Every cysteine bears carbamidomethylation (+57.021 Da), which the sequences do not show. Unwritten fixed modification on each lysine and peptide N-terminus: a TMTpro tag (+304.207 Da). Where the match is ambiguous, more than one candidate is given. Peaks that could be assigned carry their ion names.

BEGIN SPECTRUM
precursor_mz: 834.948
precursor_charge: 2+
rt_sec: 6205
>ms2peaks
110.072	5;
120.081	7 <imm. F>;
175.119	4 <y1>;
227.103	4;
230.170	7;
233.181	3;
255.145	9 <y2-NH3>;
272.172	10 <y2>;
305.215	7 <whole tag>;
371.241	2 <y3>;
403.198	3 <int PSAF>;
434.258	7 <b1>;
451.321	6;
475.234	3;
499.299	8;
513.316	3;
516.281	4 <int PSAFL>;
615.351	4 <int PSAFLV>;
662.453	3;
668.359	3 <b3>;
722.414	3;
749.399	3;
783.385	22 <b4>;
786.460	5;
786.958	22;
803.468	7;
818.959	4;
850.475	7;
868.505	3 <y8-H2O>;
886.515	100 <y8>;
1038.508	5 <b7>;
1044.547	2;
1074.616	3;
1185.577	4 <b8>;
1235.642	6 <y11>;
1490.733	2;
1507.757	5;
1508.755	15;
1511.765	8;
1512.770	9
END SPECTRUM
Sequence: ESFDPSAFLVPR
Confidence: near certain
Alternative assignments: n/a
Modified residues: only the fixed ones; Calculated monoisotopic mass: 1667.8844 Da; Cleavages seen: 8 of 11; Measured neutral mass: 1667.881 Da; Residues whose order the peaks leave open: S2-F3, P5-A7

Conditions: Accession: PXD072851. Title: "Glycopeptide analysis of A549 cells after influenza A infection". Sample conditions: organism: Homo sapiens; influenza A virus; strain: A549; material: cells; fraction: F14. For digestion, trypsin was used. Dissociation method: HCD.